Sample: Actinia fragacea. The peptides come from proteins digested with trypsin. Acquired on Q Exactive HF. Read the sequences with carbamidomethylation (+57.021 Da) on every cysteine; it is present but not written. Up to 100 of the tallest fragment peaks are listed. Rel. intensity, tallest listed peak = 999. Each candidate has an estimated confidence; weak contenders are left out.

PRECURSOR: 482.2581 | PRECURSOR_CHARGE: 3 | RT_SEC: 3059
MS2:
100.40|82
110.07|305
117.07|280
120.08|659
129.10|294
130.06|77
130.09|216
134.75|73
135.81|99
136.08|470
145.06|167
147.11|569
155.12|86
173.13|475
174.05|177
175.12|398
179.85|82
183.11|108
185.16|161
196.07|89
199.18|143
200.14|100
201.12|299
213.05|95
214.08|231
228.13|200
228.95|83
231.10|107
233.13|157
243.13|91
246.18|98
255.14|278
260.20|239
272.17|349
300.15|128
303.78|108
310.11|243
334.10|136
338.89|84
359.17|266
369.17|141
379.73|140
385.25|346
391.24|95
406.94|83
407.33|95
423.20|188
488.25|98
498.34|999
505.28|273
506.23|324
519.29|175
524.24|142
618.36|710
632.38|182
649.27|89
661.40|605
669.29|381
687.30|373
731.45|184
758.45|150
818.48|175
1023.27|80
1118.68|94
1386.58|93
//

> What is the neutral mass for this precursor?
1443.752 Da, from (m/z − 1.00728) × 3.

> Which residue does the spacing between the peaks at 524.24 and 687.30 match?
The step is 163.06; tyrosine (Y) has residue mass 163.06 and matches it.

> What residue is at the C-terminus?
Arginine, written R.

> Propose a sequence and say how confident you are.
DGHLTYPYLLPR - firm, 99%

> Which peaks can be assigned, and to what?
imm H (110.07) | imm Y (136.08) | a2 (145.06) | y1 (175.12) | y2-17 (255.14) | y2 (272.17) | b3 (310.11) | y6^2 (379.73) | y3 (385.25) | b4 (423.20) | y4 (498.34) | b5-18 (506.23) | b5 (524.24) | y5 (661.40) | b6-18 (669.29) | b6 (687.30) | y6 (758.45)

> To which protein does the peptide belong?
Uncharacterized protein LOC116308077 (LOC116308077, A0A6P8J941, Actinia tenebrosa), residues 1255 to 1266.